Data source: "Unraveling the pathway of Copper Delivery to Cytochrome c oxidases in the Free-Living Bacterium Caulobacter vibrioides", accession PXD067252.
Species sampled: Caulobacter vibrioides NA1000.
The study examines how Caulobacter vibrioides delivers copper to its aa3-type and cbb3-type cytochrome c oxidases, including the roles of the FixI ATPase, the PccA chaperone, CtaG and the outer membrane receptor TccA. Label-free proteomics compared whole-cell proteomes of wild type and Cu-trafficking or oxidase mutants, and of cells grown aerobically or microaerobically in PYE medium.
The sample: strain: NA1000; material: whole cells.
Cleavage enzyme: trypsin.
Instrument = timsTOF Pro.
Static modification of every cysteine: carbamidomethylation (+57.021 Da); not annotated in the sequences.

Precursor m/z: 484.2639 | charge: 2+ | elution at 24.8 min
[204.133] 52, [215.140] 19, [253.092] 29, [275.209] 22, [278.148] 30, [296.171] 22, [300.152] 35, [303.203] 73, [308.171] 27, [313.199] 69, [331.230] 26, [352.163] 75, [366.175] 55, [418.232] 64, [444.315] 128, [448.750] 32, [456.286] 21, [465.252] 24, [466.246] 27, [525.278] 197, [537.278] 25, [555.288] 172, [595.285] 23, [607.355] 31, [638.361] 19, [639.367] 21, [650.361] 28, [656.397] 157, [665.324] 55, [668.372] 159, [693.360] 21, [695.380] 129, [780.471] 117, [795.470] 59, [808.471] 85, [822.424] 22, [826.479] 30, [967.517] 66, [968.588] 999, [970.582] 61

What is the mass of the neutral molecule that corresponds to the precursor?
(m/z − 1.00728) × 2 = 966.513 Da.

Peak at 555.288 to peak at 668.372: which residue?
Gap of 113.084 observed, consistent with residue mass 113.084 for leucine or isoleucine (L/I).

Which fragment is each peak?
y2+ +GK at 204.133, y3+ +V at 303.203, y4+ +D at 418.232, y5+ +H at 555.288, y5++ at 278.148, y6+ +L at 668.372, y8++ +DI at 448.750, b3+ +ADI at 300.152, b6+ +LHD at 665.324, y5-H2O+ at 537.278, y6-H2O+ at 650.361, parent+ at 967.517, internal HDV at 352.163, internal LHD at 366.175

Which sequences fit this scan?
{"ADILHDVGK": "near certain, 99%"}